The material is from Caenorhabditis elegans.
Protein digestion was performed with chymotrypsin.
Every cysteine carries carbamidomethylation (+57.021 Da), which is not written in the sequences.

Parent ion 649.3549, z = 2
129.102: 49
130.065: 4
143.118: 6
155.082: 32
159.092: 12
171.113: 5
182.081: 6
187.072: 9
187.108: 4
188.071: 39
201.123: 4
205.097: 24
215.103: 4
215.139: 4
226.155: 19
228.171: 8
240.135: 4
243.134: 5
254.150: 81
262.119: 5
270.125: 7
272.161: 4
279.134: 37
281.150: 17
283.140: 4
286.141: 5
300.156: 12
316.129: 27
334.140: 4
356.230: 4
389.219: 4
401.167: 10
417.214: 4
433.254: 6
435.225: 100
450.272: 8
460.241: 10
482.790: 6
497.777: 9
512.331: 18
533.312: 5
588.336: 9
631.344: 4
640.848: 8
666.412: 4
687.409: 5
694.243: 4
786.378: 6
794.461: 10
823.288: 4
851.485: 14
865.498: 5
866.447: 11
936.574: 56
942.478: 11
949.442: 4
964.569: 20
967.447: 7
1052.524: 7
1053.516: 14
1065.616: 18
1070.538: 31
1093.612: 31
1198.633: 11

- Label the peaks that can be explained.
  205.10: y1, 334.14: y2, 786.38: y7, 942.48: y8, 1070.54: y9, 1198.63: y10, 228.17: b2, 356.23: b3, 512.33: b4, 794.46: b7, 851.49: b8, 964.57: b9, 482.79: b9^2, 1093.61: b10, 316.13: y2-H2O, 1052.52: y9-H2O, 1053.52: y9-NH3, 389.22: b7-NH3^2, 936.57: a9, 1065.62: a10, 283.14: PGQ internal, 300.16: GLE internal, 159.09: imm W

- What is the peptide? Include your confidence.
  VKQRPGQGLEW
Confidence: 0.99

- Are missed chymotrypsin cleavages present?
  1, after L9.